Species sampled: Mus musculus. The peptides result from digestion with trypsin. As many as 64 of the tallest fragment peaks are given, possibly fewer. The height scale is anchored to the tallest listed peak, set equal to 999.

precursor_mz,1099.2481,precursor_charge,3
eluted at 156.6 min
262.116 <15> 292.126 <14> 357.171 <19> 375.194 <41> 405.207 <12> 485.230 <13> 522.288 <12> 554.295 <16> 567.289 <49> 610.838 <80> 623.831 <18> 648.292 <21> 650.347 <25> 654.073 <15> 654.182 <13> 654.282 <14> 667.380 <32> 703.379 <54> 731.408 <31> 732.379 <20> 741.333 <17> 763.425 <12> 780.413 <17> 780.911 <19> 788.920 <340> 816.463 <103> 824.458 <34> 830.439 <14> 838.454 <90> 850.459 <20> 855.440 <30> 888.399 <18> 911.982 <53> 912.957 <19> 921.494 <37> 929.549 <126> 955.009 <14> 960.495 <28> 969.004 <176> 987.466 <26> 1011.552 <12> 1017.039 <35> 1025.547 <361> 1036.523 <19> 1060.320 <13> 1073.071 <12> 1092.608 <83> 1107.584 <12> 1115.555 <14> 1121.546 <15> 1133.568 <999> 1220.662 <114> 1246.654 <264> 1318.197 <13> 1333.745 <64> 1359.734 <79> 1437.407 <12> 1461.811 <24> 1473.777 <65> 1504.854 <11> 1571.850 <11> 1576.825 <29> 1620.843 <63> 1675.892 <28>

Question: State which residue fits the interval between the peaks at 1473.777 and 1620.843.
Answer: Gap 147.066: phenylalanine (F), residue mass 147.068.

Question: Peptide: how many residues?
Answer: 28 amino acid residues.

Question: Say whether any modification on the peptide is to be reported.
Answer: No modifications to list.

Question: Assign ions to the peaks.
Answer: 1133.568 is y10; 1025.547 is b17(2+); 788.920 is b13(2+); 1246.654 is y11; 969.004 is b16(2+); 929.549 is b8; 1220.662 is b10; 816.463 is b7; 838.454 is b14(2+); 1092.608 is b9; 610.838 is b10(2+); 1359.734 is y12; 1473.777 is y13; 1333.745 is b11; 1620.843 is y14; 703.379 is b6; 911.982 is b15(2+); 567.289 is y10(2+); 921.494 is y8; 1017.039 is b17-NH3(2+); 667.380 is b11(2+); 731.408 is b12(2+); 1576.825 is b13; 960.495 is b16-NH3(2+); 1675.892 is b14; 650.347 is y5; 1461.811 is b12; 850.459 is y7; 1036.523 is y9; 357.171 is LQD internal; 780.911 is b13-NH3(2+) iso1; 623.831 is y11(2+); 780.413 is b13-NH3(2+); 262.116 is FN internal; 292.126 is YQ internal; 1115.555 is y10-H2O; 485.230 is QLQD internal; 763.425 is y6; 522.288 is y4; 1073.071 is b18-H2O(2+); 405.207 is IYQ internal

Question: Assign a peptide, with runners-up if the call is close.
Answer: LPINHQIIYQLQDVFNLLPDASLQEFVK 99%

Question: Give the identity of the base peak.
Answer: m/z 1133.568, ion y10, the last 10 residues (PDASLQEFVK), charge 1+.

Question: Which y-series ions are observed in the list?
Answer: y4, y5, y6, y7, y8, y9, y10, y11, y12, y13 and y14.

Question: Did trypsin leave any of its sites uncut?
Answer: No missed sites.

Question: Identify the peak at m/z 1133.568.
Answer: The ion y10 gives the peak at m/z 1133.568; it corresponds to the last 10 residues (PDASLQEFVK), charge 1+.